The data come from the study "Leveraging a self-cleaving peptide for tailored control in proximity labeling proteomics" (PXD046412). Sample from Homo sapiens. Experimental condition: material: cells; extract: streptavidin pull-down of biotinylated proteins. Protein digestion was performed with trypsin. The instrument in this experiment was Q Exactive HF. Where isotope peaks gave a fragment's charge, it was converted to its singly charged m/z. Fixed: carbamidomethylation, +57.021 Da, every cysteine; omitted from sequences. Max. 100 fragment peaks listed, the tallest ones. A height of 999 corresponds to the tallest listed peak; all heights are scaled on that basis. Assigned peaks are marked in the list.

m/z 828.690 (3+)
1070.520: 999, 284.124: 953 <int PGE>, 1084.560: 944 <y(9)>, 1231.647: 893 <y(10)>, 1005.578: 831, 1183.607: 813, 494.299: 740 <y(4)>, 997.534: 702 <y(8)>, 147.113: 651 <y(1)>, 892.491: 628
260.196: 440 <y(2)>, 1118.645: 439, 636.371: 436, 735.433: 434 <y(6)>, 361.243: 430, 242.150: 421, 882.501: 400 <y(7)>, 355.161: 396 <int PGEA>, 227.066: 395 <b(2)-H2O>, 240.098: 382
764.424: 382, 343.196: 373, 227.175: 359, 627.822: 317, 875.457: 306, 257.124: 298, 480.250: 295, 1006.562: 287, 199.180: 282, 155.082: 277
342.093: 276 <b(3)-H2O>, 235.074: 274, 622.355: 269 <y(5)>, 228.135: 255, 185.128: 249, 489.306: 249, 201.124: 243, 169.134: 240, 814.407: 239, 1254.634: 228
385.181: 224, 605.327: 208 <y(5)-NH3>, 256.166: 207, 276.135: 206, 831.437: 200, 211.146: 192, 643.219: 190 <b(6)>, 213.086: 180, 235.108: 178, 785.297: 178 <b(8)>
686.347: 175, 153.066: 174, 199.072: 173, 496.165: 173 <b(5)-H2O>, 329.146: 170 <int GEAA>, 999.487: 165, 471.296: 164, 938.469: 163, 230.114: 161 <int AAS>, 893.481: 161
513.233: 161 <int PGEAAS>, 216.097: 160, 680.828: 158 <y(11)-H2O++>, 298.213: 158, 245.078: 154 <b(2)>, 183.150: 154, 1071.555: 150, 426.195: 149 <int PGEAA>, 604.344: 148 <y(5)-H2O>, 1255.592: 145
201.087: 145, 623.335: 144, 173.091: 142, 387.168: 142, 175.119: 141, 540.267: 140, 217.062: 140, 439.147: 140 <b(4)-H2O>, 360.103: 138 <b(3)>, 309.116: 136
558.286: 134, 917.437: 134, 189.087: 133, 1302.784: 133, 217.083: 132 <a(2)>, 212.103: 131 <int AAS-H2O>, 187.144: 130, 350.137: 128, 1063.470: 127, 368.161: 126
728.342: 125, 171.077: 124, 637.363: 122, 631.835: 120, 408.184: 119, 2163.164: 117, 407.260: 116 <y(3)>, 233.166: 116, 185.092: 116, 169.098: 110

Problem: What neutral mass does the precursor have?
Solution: First m/z − 1.00728, then × 3: 2483.048 Da.

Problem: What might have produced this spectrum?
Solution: EDDPGEAASM[Oxidation]SM[Oxidation]FSDFLQSFLK - 99%